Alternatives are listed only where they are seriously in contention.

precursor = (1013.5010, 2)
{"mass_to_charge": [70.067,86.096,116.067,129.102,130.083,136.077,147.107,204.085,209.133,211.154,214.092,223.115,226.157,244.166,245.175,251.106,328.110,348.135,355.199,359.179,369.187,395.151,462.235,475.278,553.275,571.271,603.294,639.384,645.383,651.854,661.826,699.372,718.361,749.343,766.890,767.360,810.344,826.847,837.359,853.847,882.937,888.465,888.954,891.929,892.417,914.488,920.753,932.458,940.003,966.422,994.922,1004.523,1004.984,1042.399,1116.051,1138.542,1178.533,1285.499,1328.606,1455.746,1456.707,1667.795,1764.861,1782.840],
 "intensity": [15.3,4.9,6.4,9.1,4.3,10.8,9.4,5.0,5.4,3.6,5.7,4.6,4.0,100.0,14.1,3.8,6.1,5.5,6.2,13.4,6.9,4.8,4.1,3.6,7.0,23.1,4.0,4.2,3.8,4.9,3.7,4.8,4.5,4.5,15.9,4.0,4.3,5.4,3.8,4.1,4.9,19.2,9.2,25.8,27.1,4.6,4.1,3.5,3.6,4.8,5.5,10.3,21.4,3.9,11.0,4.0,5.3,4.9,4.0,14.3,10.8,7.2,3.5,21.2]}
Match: YSPLGSPDRPWAKPDDPK
Posterior probability: 85%
Runners-up: none in contention
Modifications: none
Molecular formula: C92H136N24O28
Share of listed intensity explained: 67%
From protein: Aldose reductase (551968, A0A7M7RB96)
Protein positions: 212-229
Protein's organism: Apis mellifera
Specificity: one end was not made by the enzyme
Annotation: 70.067 Imm-P, 86.096 Imm-L/I, 129.102 y1-H2O, 130.083 y1-NH3, 136.077 Imm-Y, 147.107 y1, 223.115 a2, 226.157 y2-H2O, 244.166 y2, 251.106 b2, 328.110 int(PDD), 355.199 int(SPLG), 359.179 y3, 369.187 int(PDR), 553.275 y5-H2O, 571.271 y5, 699.372 y6, 882.937 b16-H2O(2+), 888.465 y16(2+), 888.954 y16(2+)+i, 891.929 b16(2+), 892.417 b16(2+)+i, 1004.523 precursor-H2O(2+), 1004.984 precursor-NH3(2+), 1455.746 b13, 1667.795 b15, 1764.861 b16-H2O, 1782.840 b16

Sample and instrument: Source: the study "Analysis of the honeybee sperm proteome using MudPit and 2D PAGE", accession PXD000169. Taxon: Apis mellifera. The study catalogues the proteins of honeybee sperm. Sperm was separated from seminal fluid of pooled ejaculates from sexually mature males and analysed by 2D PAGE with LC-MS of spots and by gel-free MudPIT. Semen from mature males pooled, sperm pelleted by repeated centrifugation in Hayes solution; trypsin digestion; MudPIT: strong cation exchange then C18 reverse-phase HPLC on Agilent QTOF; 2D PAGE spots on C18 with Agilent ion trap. Proteolytic enzyme: trypsin.